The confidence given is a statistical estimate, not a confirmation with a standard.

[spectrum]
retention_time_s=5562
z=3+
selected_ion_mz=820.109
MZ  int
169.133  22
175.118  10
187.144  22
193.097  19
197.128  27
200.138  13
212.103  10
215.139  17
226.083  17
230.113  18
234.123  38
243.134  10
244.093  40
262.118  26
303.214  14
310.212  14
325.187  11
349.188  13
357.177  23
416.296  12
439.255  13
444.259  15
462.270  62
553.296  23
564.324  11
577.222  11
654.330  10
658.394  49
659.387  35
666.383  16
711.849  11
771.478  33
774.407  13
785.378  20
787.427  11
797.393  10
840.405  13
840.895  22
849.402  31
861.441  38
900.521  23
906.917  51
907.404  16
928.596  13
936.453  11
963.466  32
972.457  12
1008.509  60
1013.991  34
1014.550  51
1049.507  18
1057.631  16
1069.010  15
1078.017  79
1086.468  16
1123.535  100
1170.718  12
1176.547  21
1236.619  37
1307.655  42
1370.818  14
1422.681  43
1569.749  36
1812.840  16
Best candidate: NFNAAQDLDVSLLEGDLVGVIKK
Chance of being right: 0.60
Measured neutral mass: 2457.305 Da
What each peak is: 928.596 (y9), 1057.631 (y10), 1170.718 (y11), 1370.818 (y13), 262.118 (b2), 1569.749 (b15-H2O), 234.123 (a2)

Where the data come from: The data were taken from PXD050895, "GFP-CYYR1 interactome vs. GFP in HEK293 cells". Sampled organism(s): Homo sapiens. The sample: strain: HEK293; material: cell lysate; extract: GFP-Trap affinity pull-down. The proteins underwent trypsin digestion. These are HCD spectra acquired on Q Exactive HF-X.